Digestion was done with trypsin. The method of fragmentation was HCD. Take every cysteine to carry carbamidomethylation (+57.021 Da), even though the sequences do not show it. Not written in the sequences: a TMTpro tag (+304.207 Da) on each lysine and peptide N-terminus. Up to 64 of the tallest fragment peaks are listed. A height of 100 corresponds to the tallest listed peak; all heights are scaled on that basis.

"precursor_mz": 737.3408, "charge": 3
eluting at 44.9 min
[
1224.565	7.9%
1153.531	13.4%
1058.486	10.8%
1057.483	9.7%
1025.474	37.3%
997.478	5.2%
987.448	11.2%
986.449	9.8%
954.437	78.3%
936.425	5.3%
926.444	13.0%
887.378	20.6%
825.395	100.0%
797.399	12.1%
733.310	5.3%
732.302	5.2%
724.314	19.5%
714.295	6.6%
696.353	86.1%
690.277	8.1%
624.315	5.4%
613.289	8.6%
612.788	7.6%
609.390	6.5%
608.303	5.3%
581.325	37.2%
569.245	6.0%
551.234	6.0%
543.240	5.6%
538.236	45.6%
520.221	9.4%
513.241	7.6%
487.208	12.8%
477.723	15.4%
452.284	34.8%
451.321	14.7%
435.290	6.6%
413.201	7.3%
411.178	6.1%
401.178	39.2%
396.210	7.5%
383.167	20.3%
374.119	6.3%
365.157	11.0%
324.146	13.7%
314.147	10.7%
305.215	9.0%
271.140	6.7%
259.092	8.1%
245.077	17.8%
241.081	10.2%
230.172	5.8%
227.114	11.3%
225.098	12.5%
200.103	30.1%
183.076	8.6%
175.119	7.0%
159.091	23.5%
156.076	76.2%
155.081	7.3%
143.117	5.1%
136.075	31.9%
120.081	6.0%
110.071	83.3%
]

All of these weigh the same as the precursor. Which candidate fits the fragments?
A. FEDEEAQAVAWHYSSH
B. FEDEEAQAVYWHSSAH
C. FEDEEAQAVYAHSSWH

Answer: B

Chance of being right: 99%
Identified fragments:
y1	156.076
y2	227.114
y3	314.147
y4	401.178
y5	538.236
y6	724.314
y7	887.378
y8	986.449
y9	1057.483
b1	452.284
b2	581.325
b3	696.353
b4	825.395
b5	954.437
b6	1025.474
b7	1153.531
b8	1224.565
y4-H2O	383.167
y5-H2O	520.221
b5-H2O	936.425
a4	797.399
a5	926.444
a6	997.478
int(AQ)	200.103
int(HS)	225.098
int(EE-H2O)	241.081
int(ED)	245.077
int(EE)	259.092
int(AQA)	271.140
int(WH)	324.146
int(EDE)	374.119
int(WHS)	411.178
int(YWH)	487.208
immonium H	110.071
immonium F	120.081
immonium Y	136.075
immonium W	159.091
whole tag	305.215
y8 iso1	987.448
y9 iso1	1058.486